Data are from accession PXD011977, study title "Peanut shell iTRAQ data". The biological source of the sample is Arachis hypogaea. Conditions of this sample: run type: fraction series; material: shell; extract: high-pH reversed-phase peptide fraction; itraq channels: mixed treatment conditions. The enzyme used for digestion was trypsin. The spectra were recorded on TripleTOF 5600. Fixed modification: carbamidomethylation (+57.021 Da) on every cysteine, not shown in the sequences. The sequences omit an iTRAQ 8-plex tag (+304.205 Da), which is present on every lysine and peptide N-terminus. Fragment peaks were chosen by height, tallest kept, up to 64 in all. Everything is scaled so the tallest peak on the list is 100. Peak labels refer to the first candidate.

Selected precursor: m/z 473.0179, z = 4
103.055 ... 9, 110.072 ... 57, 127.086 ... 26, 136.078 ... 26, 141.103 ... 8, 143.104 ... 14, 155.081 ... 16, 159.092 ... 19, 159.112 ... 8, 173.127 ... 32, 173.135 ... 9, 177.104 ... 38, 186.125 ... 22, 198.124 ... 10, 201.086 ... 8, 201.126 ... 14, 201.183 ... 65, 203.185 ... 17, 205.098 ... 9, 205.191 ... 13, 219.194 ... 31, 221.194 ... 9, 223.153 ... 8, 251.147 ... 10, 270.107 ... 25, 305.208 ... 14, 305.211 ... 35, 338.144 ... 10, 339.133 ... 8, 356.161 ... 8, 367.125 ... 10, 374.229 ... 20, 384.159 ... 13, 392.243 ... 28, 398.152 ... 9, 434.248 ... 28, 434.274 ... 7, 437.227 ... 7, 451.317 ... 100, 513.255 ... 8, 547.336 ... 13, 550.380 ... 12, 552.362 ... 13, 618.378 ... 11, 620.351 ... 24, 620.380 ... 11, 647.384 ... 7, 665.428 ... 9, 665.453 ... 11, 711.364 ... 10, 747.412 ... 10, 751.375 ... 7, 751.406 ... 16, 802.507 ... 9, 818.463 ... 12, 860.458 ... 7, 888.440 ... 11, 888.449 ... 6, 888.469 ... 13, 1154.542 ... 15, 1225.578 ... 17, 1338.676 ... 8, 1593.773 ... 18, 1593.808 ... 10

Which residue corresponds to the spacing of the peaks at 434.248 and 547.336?
The residue matching the gap of 113.088 is leucine or isoleucine (L/I), residue mass 113.084.

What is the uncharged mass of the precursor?
1888.042 Da, from (m/z − 1.00728) × 4.

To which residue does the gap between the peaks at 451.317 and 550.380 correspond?
Measured gap 99.063 versus residue mass 99.068: a match to valine (V).

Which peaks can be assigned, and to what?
[(451.317, "y1"), (550.380, "y2"), (434.248, "b1"), (547.336, "b2"), (618.378, "b3"), (747.412, "b4"), (818.463, "b5"), (136.078, "Y immonium"), (305.211, "cleaved tag")]

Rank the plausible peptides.
EIAEAYLGSTVK
Confidence in the match: confident, 99%
Could also be: none found

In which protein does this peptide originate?
Heat shock cognate 70 kDa protein (Ahy_A04g017187, A0A445DA98), residues 133 to 144.